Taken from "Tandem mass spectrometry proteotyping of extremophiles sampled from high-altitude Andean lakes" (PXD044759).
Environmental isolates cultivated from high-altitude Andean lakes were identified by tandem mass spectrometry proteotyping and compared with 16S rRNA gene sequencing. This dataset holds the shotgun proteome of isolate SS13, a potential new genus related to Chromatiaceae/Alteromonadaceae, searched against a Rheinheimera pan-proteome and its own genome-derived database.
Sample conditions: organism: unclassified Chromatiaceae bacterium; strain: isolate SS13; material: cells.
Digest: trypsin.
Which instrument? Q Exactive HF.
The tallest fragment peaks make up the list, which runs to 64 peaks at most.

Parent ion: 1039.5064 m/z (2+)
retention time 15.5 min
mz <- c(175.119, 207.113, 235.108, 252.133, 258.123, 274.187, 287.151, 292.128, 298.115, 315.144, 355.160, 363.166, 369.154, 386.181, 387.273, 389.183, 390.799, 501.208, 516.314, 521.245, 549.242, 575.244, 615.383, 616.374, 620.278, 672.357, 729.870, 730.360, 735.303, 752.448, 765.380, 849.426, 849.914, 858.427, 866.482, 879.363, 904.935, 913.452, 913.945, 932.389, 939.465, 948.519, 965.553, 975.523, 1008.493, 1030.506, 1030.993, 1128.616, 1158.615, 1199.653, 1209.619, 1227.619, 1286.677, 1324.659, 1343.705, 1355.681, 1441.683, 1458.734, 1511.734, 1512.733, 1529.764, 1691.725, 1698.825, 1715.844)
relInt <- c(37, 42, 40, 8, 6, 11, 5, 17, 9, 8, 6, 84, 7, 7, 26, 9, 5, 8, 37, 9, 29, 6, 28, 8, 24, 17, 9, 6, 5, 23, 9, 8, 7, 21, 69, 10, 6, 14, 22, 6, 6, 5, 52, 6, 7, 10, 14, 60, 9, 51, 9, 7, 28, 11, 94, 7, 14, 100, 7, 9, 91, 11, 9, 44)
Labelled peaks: y1 = 175.119; a2 = 207.113; b2 = 235.108; internal-WA = 258.123; y2 = 274.187; internal-QW-CO = 287.151; internal-YQ = 292.128; internal-QW = 315.144; b3 = 363.166; internal-QWA = 386.181; y3 = 387.273; internal-QWAD = 501.208; y4 = 516.314; b4 = 549.242; y5 = 615.383; b5 = 620.278; y12++ = 672.357; y13++ = 729.870; b6 = 735.303; y15-H2O++ = 849.426; y15-NH3++ = 849.914; y15++ = 858.427; y7 = 866.482; b8 = 879.363; y16-H2O++ = 913.452; y16-NH3++ = 913.945; b9-H2O = 932.389; y8-NH3 = 948.519; y8 = 965.553; precursor-H2O++ = 1030.506; precursor-NH3++ = 1030.993; y9 = 1128.616; y10 = 1199.653; y11 = 1286.677; y12 = 1343.705; y13 = 1458.734; y14-NH3 = 1512.733; y14 = 1529.764; y15-NH3 = 1698.825; y15 = 1715.844
Peptide call: AYQWADGSAYVNHVELVR
Reliability: very high, 99%
Formula: C94H136N26O28 | Error: -1.7 ppm | Matched intensity: 85% | Bonds covered: 15 of 17 | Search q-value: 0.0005 | Neutral mass: 2076.998 Da